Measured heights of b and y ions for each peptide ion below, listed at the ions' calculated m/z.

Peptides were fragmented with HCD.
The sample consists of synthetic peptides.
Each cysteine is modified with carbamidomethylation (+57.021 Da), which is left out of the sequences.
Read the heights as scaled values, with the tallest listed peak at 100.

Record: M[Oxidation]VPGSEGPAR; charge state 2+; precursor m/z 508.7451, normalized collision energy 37
175.119 4 y1
247.111 7 b2
343.209 1 y3
385.693 17 y8²⁺
400.230 17 y4
529.273 3 y5
616.305 7 y6
673.326 20 y7
770.379 100 y8
869.448 1 y9

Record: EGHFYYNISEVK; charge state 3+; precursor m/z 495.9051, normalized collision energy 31
147.113 25 y1
231.632 1 y4²⁺
246.181 44 y2
288.174 2 y5²⁺
317.635 1 b5²⁺
324.130 16 b3
375.224 9 y3
456.188 2 b7²⁺
462.256 100 y4
471.199 17 b4
575.340 32 y5
634.262 33 b5
689.383 24 y6
797.325 19 b6
852.446 3 y7
911.368 23 b7

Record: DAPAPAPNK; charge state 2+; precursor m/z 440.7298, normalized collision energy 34
147.113 72 y1
187.071 12 b2
263.653 24 y5²⁺
347.698 36 y7²⁺
358.208 78 y3
526.298 100 y5
597.336 23 y6
694.388 25 y7

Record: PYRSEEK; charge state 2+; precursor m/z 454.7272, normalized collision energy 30
147.113 64 y1
261.123 5 b2
276.155 42 y2
317.153 13 b5²⁺
381.674 21 b6²⁺
405.198 1 y3
406.201 5 y6²⁺
417.224 13 b3
492.230 5 y4
504.257 7 b4
633.299 100 b5
648.331 18 y5
762.342 93 b6
811.394 52 y6

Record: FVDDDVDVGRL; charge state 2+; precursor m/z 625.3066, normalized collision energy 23
132.102 1 y1
247.144 55 b2
288.203 1 y2
345.224 17 y3
362.171 12 b3
444.293 11 y4
477.198 7 b4
502.238 1 y9²⁺
551.772 4 y10²⁺
559.320 28 y5
559.759 7 b10²⁺
592.225 9 b5
658.388 13 y6
691.293 5 b6
773.415 10 y7
806.320 4 b7
888.442 14 y8
905.389 2 b8
962.410 1 b9
1003.469 100 y9
1102.537 6 y10

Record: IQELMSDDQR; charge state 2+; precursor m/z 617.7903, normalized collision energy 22
175.119 2 y1
242.150 66 b2
303.178 13 y2
371.193 36 b3
376.156 1 y6²⁺
418.204 3 y3
432.698 1 y7²⁺
484.277 17 b4
497.219 1 y8²⁺
533.231 8 y4
561.248 20 y9²⁺
615.317 9 b5
620.263 40 y5
702.349 2 b6
751.304 46 y6
817.376 1 b7
864.388 34 y7
932.403 3 b8
993.431 100 y8
1060.462 1 b9
1121.489 3 y9